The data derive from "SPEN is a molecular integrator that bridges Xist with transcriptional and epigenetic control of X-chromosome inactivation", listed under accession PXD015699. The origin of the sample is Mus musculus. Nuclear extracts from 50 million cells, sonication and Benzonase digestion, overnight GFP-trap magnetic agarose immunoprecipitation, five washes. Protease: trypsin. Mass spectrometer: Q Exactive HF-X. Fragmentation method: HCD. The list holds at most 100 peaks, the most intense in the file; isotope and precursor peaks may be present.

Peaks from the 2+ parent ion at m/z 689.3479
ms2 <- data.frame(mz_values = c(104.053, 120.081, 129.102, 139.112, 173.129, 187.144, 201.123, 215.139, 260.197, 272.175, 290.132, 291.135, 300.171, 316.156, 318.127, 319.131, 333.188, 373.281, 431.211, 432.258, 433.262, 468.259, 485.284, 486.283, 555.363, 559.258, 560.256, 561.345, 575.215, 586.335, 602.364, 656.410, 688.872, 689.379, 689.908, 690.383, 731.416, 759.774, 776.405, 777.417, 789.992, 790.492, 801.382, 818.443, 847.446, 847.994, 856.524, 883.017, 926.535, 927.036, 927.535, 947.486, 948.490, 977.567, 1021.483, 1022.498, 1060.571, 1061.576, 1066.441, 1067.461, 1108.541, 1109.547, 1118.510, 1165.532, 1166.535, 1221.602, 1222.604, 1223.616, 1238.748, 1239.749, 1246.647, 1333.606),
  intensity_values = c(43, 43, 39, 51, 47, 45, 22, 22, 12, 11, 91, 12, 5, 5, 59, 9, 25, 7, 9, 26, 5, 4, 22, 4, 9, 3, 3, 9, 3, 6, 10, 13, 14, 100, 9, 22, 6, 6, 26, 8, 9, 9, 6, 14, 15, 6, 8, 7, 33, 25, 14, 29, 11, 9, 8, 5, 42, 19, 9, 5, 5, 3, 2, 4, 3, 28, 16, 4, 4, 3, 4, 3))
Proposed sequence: MWLEEQGMILK
Confidence: very strong
Calculated monoisotopic mass: 1376.6832 Da; Bond coverage: 7 of 10; Precursor neutral mass: 1376.681 Da; Order taken from the database: E5-Q6, G7-M8, L10-K11
Peaks accounted for: 260.197 y2, 373.281 y3, 561.345 y5, 818.443 y7, 947.486 y8, 1060.571 y9, 1246.647 y10, 318.127 b2, 431.211 b3, 1118.510 b9, 129.102 y1-H2O, 290.132 a2, 104.053 Imm-M, 291.135 a2 isotope, 319.131 b2 isotope, 948.490 y8 isotope, 1061.576 y9 isotope